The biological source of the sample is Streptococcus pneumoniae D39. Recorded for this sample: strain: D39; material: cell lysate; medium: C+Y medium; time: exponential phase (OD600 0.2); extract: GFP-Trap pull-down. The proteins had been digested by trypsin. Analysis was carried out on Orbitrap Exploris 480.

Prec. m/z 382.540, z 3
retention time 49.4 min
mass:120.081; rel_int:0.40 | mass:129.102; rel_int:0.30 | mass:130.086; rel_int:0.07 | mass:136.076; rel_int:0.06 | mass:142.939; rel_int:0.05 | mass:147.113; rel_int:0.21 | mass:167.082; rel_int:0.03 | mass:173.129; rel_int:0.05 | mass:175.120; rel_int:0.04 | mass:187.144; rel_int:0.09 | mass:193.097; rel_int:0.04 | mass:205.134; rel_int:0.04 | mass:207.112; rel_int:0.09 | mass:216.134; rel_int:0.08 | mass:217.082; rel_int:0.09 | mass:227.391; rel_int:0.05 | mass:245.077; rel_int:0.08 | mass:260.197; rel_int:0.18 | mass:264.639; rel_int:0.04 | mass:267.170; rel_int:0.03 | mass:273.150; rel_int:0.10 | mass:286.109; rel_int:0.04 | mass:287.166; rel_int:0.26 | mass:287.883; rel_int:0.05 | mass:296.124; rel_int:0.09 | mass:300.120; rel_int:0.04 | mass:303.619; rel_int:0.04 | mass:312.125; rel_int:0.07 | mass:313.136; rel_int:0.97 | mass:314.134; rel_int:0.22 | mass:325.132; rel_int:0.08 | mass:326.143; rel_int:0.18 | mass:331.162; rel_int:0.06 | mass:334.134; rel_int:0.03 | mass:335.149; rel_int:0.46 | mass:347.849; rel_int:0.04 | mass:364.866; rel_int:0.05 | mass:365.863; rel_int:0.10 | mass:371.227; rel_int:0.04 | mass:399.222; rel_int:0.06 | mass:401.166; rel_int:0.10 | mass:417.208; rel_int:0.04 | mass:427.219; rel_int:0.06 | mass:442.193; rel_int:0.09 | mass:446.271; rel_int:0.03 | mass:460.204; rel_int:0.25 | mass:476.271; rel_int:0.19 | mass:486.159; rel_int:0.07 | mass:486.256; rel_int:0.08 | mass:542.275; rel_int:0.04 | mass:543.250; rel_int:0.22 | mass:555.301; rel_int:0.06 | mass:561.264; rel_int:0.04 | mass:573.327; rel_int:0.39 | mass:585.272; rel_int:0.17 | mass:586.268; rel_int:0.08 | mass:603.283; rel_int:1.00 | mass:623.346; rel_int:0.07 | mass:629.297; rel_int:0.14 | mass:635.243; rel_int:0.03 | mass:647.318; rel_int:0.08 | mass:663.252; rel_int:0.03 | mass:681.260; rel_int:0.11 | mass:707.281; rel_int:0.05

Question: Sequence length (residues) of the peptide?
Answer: The peptide has 10 residues.

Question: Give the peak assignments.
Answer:
147.113	y1 +K
260.197	y2 +I
476.271	y4 +SE
573.327	y5 +P
287.166	y5 2+
216.134	b2 +SK
331.162	b3 +D
460.204	b4 +E
129.102	y1-H2O
130.086	y1-NH3
371.227	y3-H2O
399.222	y7-H2O 2+
314.134	b3-NH3
442.193	b4-H2O
427.219	int ELPS
486.256	int KDEL

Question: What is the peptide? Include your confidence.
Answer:
1. SKDELPSEIK - almost certain, 99%

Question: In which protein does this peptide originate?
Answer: Choline binding protein A (cbpA, A0A0H2ZLS0), residues 111 to 120.

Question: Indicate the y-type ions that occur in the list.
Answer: y1, y2, y4 and y5.

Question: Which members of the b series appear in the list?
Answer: b2, b3 and b4.

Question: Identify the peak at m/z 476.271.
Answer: Ion y4 is the peak at m/z 476.271: the last 4 residues (SEIK), charge 1+.